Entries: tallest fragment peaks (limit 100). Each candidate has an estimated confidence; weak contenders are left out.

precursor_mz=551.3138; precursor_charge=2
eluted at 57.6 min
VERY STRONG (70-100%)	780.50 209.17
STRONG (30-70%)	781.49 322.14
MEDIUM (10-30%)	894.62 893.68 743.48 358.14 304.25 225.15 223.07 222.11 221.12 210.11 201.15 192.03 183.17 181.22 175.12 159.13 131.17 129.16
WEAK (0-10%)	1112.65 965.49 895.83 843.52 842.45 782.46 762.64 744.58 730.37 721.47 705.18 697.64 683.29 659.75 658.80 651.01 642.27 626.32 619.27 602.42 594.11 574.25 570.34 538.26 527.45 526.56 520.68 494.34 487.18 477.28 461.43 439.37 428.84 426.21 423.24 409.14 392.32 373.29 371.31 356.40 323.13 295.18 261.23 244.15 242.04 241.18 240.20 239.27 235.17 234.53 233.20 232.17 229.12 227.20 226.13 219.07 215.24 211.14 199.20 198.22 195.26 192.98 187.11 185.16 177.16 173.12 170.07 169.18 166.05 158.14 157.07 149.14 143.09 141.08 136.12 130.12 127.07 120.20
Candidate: AHLPIFFTR [firm]
Molecular formula: C54H80N14O11 | Calculated monoisotopic mass: 1100.6131 Da | Error: -0.0 ppm | Backbone bonds with an ion: 6 of 8 | Observed mass: 1100.613 Da | Order taken from the database: A1-H2, F7-T8
Peaks accounted for: 209.17 [b2]; 780.50 [y6]; 781.49 [y6 isotope]; 322.14 [b3]; 893.68 [y7]; 175.12 [y1]; 181.22 [a2]; 304.25 [b3-H2O]; 894.62 [y7 isotope]; 683.29 [y5]; 158.14 [y1-NH3]; 120.20 [F immonium]; 423.24 [y3]; 570.34 [y4]

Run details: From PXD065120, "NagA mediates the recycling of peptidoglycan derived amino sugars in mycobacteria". The material is from Mycolicibacterium smegmatis. Enzyme used for proteolysis: trypsin. Spectra from Orbitrap Fusion. Fragments were measured at unit resolution, so match them within 0.5 m/z.